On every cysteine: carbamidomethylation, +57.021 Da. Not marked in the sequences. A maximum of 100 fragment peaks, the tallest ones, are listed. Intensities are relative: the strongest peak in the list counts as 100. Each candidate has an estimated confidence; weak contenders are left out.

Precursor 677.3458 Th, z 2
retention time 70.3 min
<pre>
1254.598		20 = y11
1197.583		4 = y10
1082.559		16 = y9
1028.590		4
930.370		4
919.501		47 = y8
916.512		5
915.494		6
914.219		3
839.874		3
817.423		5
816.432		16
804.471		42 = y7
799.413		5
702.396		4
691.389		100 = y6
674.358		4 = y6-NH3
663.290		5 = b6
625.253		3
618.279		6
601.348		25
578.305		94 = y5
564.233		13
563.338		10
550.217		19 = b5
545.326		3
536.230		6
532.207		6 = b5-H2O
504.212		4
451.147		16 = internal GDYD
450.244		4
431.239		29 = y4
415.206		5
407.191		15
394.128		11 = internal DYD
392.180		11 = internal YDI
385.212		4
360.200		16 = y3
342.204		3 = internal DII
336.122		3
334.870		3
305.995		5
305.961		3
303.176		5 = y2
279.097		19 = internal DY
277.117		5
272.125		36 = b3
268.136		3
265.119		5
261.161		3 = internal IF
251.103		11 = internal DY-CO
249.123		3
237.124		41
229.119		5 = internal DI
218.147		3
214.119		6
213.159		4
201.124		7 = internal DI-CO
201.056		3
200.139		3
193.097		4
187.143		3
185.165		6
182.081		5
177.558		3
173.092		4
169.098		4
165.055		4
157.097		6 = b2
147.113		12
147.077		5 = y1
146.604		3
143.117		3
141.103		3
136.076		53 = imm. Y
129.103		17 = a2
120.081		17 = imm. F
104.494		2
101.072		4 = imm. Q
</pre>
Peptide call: VGDYDIIFAGRQ
Certainty: firm
Modified residues: none
Precursor error: +3.4 ppm
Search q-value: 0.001
Taxon: Clostridioides difficile
Precursor neutral mass: 1352.677 Da
Specificity: one end was not made by the enzyme
Stretches of unproven order: none

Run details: Sampled organism(s): Clostridioides difficile 630. The sample: strain: 630; material: spores; extract: total spore proteins, urea 8 M. The peptides come from proteins digested with trypsin. For these measurements the instrument was Q Exactive HF and fragmentation was done by HCD.